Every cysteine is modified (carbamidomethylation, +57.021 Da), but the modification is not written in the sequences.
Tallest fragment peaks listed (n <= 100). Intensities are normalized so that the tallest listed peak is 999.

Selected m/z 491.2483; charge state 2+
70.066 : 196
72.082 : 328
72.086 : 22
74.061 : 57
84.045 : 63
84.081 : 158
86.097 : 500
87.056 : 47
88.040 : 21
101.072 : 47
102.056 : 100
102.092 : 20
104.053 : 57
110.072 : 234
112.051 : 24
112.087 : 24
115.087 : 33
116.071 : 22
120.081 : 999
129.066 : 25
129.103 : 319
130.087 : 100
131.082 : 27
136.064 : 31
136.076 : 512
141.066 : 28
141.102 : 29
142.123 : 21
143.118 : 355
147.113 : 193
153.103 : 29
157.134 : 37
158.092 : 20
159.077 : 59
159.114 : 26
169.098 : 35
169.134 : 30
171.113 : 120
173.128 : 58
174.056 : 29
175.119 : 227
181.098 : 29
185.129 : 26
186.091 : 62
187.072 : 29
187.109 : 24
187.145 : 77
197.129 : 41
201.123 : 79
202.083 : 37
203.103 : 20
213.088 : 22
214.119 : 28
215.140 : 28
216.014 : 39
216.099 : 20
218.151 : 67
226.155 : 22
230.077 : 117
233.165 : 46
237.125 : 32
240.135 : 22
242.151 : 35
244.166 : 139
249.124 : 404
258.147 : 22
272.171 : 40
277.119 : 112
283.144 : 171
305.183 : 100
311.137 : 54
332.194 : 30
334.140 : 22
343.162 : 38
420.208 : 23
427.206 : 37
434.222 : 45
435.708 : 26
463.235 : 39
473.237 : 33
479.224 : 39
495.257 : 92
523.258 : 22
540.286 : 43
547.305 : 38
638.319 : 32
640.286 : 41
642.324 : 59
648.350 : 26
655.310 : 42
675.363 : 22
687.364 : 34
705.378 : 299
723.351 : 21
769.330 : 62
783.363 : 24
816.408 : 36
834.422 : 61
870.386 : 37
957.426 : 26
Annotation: imm T at 74.061, imm E-H2O at 84.045, imm K-NH3 at 84.081, imm L/I at 86.097, imm E at 102.056, imm F at 120.081, y_1-H2O at 129.103, y_1-NH3 at 130.087, y_1 at 147.113, y_2-NH3 at 201.123, y_2 at 218.151, a_2 at 249.124, b_2 at 277.119, y_3 at 305.183, b_3 at 334.140, y_4 at 434.222, y_5 at 547.305, y_6 at 648.350, y_7-H2O at 687.364, y_7 at 705.378, y_8-H2O at 816.408, y_8 at 834.422
Hits:
* FEGTLESAK	0.99
Elemental formula: C43H68N10O16
Monoisotopic mass: 980.4815 Da
Mass error: +0.6 ppm
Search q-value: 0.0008
Source protein: protein disulfide-isomerase (Pdi5, D8LG24)
Location: 117-125
Taxon: Ectocarpus siliculosus
Specificity: one end was not made by the enzyme

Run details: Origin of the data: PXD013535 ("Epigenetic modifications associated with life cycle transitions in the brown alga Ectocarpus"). Taxonomy: Ectocarpus siliculosus. The sample: strain: Ec32; material: histones from isolated nuclei; extract: acid-extracted histones, SDS-PAGE gel band, protease digest. Proteins were proteolysed with trypsin. The instrument was Q Exactive HF-X, and the fragmentation method was HCD.